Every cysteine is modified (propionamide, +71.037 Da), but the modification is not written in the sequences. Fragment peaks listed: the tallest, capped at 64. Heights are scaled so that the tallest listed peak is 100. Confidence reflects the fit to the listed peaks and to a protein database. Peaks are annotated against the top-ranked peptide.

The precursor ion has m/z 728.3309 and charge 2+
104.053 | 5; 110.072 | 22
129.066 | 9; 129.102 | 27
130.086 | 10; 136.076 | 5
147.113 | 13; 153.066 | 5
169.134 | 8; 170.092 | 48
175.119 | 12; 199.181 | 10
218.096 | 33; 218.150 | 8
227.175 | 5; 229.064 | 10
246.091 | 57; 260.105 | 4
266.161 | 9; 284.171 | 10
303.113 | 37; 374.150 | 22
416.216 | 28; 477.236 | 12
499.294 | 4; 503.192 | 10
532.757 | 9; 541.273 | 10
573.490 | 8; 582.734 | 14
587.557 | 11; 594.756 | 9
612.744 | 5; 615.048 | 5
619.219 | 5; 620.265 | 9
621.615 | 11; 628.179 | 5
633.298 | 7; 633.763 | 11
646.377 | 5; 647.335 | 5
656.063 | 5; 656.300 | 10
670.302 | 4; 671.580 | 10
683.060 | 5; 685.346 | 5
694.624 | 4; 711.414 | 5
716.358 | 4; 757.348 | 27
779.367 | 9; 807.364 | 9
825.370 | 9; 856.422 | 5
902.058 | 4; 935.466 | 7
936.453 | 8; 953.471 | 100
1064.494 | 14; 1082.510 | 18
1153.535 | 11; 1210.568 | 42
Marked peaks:
147.11 y1
284.17 y2
541.27 y4
656.30 y5
757.35 y6
856.42 y7
953.47 y8
477.24 y8^2+
1082.51 y9
1153.54 y10
1210.57 y11
246.09 b2
303.11 b3
374.15 b4
503.19 b5
129.10 y1-H2O
130.09 y1-NH3
266.16 y2-H2O
935.47 y8-H2O
936.45 y8-NH3
1064.49 y9-H2O
532.76 y9-H2O^2+
229.06 b2-NH3
218.10 a2
129.07 int(GA)
260.11 int(MGA)
670.30 int(PVTDEQ)
104.05 imm(M)
110.07 imm(H)
Suggested sequence: NMGAEPVTDEQHK
Est. probability: 99%
PTMs: none
Calculated mass: 1454.6460 Da
Precursor mass error: +0.9 ppm
Intensity explained: 64%
Backbone bonds with an ion: 10 of 12
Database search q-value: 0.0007
Neutral mass: 1454.647 Da
Specificity: one end was not made by the enzyme
Order not shown by the fragments: N1-M2, E10-Q11

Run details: The digesting enzyme was trypsin. The instrument in this experiment was Q Exactive.